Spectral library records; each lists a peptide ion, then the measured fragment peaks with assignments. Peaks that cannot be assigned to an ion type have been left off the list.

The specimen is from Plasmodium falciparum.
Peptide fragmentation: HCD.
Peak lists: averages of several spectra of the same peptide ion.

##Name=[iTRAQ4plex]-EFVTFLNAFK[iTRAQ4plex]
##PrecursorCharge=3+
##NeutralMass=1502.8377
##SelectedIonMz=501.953
MZ, Abund [%], Annotation
102.055, 4, Imm-E
145.109, 13, intact tag
158.093, 9, internal-NA-CO
183.113, 4, internal-VT-H2O
186.088, 6, internal-NA
201.124, 4, internal-VT
228.135, 8, internal-LN
233.166, 7, internal-FL-CO
246.158, 5, a1
261.161, 4, internal-FL
274.153, 20, b1
291.216, 98, y1
421.223, 30, b2
438.285, 71, y2
509.323, 31, y3
520.291, 37, b3
603.329, 100, b4-H2O
606.339, 22, y4-NH3
621.339, 28, b4
623.367, 33, y4
719.422, 6, y5-NH3
740.414, 6, a5
750.398, 23, b5-H2O
768.408, 17, b5
881.493, 4, b6
Confidence: very high

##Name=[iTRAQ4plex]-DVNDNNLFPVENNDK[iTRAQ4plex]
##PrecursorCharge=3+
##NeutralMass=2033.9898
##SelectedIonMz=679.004
MZ, Abund [%], Annotation
169.134, 25, internal-PV-CO
197.128, 13, internal-PV
291.215, 39, y1
326.171, 7, internal-PVE
359.207, 9, b2
473.246, 12, b3
480.250, 37, y7++
520.282, 9, y3
553.784, 8, y8++
588.275, 24, b4
634.328, 19, y4
669.287, 6, internal-PVENND
702.317, 23, b5
745.364, 6, y5-H2O
746.354, 6, y5-H2O isotope
763.371, 28, y5
788.362, 8, a6
799.341, 8, b6-NH3
816.357, 70, b6
862.441, 11, y6
901.450, 6, a7
912.421, 5, b7-NH3
929.445, 48, b7
941.487, 4, y7-H2O
942.468, 12, y7-NH3
959.492, 100, y7
1076.514, 14, b8
1106.561, 10, y8
Confidence: very high